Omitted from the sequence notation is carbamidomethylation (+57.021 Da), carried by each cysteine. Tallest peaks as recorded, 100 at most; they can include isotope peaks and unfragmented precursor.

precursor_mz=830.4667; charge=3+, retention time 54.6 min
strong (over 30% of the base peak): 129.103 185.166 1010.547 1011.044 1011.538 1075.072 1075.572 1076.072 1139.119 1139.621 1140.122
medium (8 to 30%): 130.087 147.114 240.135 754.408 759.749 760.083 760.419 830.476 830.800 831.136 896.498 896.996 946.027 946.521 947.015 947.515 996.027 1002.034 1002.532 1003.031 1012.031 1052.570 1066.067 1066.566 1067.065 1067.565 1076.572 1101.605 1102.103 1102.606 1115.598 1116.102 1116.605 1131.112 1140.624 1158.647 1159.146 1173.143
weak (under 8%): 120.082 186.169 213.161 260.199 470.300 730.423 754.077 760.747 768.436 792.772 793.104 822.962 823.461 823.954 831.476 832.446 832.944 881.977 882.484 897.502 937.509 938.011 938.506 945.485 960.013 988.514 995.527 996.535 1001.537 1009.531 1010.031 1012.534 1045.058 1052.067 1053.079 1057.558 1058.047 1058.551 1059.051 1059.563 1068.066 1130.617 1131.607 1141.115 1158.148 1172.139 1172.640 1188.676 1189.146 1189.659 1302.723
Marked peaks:
- F immonium, 120.082
- y1-H2O, 129.103
- y1-NH3, 130.087
- y1, 147.114
- a2, 185.166
- a2 isotope, 186.169
- b2, 213.161
- y2, 260.199
- b4, 470.300
- y17+++, 759.749
- y17+++ isotope, 760.083
- y17+++ 2nd isotope, 760.419
- y17+++ 3rd isotope, 760.747
- y18+++, 792.772
- y18+++ isotope, 793.104
- y12++, 822.962
- y12++ isotope, 823.461
- y13++, 896.498
- y13++ isotope, 896.996
- y13++ 2nd isotope, 897.502
- y14-NH3++, 937.509
- y14-NH3++ isotope, 938.011
- y14-NH3++ 2nd isotope, 938.506
- y14++, 946.027
- y14++ isotope, 946.521
- y14++ 2nd isotope, 947.015
- y14++ 3rd isotope, 947.515
- y15-H2O++, 1001.537
- y15-NH3++, 1002.034
- y15-NH3++ isotope, 1002.532
- y15-NH3++ 2nd isotope, 1003.031
- y15++, 1010.547
- y15++ isotope, 1011.044
- y15++ 2nd isotope, 1011.538
- y15++ 3rd isotope, 1012.031
- y16-H2O++, 1066.067
- y16-H2O++ isotope, 1066.566
- y16-H2O++ 2nd isotope, 1067.065
- y16-H2O++ 3rd isotope, 1067.565
- y16++, 1075.072
- y16++ isotope, 1075.572
- y16++ 2nd isotope, 1076.072
- y16++ 3rd isotope, 1076.572
- b17++, 1115.598
- b17++ isotope, 1116.102
- b17++ 2nd isotope, 1116.605
- y17-NH3++, 1130.617
- y17-NH3++ isotope, 1131.112
- y17-NH3++ 2nd isotope, 1131.607
- y17++, 1139.119
- y17++ isotope, 1139.621
- y17++ 2nd isotope, 1140.122
- y17++ 3rd isotope, 1140.624
- b18++, 1172.139
- b18++ isotope, 1172.640
- b18++ 2nd isotope, 1173.143
- y9, 1188.676
- y10, 1302.723
First choice: LVKEEVFWRNYFYRVSLIK
Match confidence: high
Runners-up: none close
Share of listed intensity explained: 80%
Protein: Synapse-associated protein 1 (SYAP1, Q96A49)
Location: 192-210
Taxon: Homo sapiens
Neutral mass: 2488.378 Da
Residues whose order the peaks leave open: W8-R9, Y11-L17

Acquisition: Source organism: Homo sapiens. Proteins were proteolysed with trypsin. Fragmentation method: HCD.